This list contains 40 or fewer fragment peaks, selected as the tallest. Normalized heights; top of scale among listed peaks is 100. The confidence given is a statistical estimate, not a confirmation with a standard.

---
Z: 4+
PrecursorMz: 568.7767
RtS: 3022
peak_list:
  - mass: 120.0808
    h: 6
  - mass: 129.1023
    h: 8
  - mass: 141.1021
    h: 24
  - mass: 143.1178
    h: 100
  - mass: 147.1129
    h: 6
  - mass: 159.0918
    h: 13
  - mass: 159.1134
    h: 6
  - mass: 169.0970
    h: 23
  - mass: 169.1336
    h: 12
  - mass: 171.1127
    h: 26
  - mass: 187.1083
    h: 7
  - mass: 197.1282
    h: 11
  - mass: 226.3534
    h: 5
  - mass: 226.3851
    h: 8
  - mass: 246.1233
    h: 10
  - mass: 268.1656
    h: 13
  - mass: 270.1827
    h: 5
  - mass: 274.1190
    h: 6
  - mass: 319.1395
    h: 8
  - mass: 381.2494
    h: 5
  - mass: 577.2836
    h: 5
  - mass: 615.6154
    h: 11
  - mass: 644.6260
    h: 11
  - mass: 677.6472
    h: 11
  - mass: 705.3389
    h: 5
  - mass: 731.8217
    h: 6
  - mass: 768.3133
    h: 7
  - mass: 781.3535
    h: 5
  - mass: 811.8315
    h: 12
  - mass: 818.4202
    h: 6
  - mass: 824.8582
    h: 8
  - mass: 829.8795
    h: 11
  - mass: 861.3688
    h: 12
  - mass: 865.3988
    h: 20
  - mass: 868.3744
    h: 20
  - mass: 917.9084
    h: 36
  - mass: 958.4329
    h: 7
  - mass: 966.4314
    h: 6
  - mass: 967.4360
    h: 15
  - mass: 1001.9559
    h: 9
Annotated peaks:
m/z 147.1129: y1 +K
m/z 958.4329: y15++
m/z 677.6472: y16+++ +D
m/z 861.3688: b7
m/z 129.1023: y1-H2O
m/z 818.4202: y13-H2O++
m/z 829.8795: b13-NH3++
m/z 120.0808: imm(F)
m/z 159.0918: imm(W)
Best match: KLDDM[Oxidation]QNIFWCHKTFTTK
Confidence in the match: 30%

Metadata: Source organism: Homo sapiens. Cells treated with 100 µM GSNO for 30 min; RIPA lysis; EZH2 immunoprecipitation on protein A magnetic beads; TCEP/iodoacetamide, trypsin digestion, C18 cleanup; nanoLC C18 110 min gradient, Orbitrap Exploris 240 DDA top 20. Digestion was done with trypsin. Instrument: Orbitrap Exploris 240 (fragmentation by HCD).